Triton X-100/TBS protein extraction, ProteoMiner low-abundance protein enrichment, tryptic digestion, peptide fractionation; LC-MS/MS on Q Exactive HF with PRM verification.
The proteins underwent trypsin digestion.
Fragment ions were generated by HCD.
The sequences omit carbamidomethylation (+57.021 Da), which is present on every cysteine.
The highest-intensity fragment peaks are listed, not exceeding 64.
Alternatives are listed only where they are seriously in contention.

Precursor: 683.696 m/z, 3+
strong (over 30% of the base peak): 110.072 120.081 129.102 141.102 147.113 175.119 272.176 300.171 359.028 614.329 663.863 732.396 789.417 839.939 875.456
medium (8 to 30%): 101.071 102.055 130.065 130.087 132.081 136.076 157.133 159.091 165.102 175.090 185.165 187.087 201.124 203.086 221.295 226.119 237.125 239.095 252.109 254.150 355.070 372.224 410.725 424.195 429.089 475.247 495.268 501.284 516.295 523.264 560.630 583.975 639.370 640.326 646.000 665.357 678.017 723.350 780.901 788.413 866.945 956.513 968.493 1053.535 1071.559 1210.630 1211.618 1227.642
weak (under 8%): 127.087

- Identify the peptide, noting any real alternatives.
    LWATNHVPEMVRPTLER [99%]

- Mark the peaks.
  102.055: E immonium | 110.072: H immonium | 159.091: W immonium | 175.119: y1 | 252.109: int. NH | 272.176: a2 | 300.171: b2 | 424.195: int. ATNH | 501.284: y8^2 | 583.975: y15^3 | 614.329: y10^2 | 646.000: y16^3 | 663.863: y11^2 | 678.017: precursor-NH3^3 | 723.350: b6 | 732.396: y12^2 | 780.901: y13-NH3^2 | 789.417: y13^2 | 839.939: y14^2 | 866.945: y15-NH3^2 | 875.456: y15^2 | 968.493: y16^2 | 1210.630: y10-NH3 | 1227.642: y10